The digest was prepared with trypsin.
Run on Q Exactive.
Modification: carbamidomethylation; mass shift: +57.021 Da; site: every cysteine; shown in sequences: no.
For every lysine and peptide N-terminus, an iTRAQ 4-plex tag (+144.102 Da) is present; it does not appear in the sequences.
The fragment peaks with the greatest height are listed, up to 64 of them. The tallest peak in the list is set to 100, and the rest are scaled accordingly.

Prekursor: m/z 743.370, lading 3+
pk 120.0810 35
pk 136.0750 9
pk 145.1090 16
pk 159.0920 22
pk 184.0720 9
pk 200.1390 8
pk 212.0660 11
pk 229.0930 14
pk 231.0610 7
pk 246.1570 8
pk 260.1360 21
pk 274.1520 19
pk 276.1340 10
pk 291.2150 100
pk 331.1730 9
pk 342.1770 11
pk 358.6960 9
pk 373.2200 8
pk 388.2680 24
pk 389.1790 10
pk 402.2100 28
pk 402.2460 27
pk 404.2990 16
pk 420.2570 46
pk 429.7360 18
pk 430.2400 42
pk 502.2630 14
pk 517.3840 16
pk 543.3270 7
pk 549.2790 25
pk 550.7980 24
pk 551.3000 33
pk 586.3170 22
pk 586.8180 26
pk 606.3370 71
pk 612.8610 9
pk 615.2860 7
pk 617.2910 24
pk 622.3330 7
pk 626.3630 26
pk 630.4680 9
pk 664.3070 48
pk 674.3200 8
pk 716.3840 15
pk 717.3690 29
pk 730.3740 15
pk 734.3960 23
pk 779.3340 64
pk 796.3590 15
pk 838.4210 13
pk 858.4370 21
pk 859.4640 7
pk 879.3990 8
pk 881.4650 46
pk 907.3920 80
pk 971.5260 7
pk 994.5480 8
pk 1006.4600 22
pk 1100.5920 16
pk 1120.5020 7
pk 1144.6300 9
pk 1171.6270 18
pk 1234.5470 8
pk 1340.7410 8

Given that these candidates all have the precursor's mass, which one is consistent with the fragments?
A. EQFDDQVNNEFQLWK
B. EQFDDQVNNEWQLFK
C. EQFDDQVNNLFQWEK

C
Matched b and y ions per candidate: 11 for A, 11 for B and 15 for C.

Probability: 99%
Ions assigned: 120.0810: F immonium; 145.1090: intact tag; 159.0920: W immonium; 229.0930: internal NN; 231.0610: internal DD; 246.1570: a1; 274.1520: b1; 276.1340: internal QF; 291.2150: y1; 342.1770: internal QVN; 358.6960: y4-18^2; 402.2100: b2; 402.2460: y2-18; 420.2570: y2; 549.2790: b3; 606.3370: y3; 664.3070: b4; 716.3840: y4-18; 717.3690: y4-17; 734.3960: y4; 779.3340: b5; 879.3990: a6; 881.4650: y5; 907.3920: b6; 994.5480: y6; 1006.4600: b7; 1120.5020: b8; 1234.5470: b9